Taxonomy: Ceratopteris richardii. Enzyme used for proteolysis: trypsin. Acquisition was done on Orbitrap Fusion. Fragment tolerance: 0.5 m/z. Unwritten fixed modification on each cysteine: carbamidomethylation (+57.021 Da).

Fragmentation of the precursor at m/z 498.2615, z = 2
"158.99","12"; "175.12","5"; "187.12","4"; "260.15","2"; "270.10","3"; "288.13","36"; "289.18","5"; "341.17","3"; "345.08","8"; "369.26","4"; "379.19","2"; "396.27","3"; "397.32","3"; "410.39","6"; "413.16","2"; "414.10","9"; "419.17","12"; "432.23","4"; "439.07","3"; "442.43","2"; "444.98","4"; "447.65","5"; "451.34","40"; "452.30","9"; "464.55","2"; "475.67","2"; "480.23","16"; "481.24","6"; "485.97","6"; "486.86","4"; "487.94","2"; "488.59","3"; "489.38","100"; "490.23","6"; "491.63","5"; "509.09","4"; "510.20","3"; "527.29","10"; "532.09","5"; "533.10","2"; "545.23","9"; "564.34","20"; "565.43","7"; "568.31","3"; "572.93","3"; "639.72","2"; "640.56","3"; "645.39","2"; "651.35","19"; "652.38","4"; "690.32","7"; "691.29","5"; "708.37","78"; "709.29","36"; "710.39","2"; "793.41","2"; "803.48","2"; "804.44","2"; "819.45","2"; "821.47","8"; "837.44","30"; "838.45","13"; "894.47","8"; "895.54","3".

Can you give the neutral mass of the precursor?
With 1.00728 as the proton mass, (m/z − 1.00728) × 2 = 994.508 Da.

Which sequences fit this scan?
TGEGSLYIR
Reliability: 0.99
Could also be: nothing close

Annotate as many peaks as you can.
158.99: b2
175.12: y1
260.15: a3
270.10: b3-H2O
288.13: b3 or y2
345.08: b4
414.10: b5-H2O
419.17: y7(2+)
432.23: b5
451.34: y3
452.30: y3 M+1
489.38: p-H2O(2+)
527.29: b6-H2O
545.23: b6
564.34: y4
565.43: y4 M+1
651.35: y5
652.38: y5 M+1
708.37: y6
709.29: y6 M+1
803.48: b8-H2O
819.45: y7-H2O
821.47: b8
837.44: y7
838.45: y7 M+1
894.47: y8
895.54: y8 M+1

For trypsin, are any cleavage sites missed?
Count: 0.

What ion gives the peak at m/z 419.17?
It is y7(2+) at m/z 419.17: the last 7 residues (EGSLYIR), charge 2+.

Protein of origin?
Uncharacterized protein (KP509_22G019000, A0A8T2S419), residues 95 to 103; the same sequence is also encoded elsewhere (other genes: 5).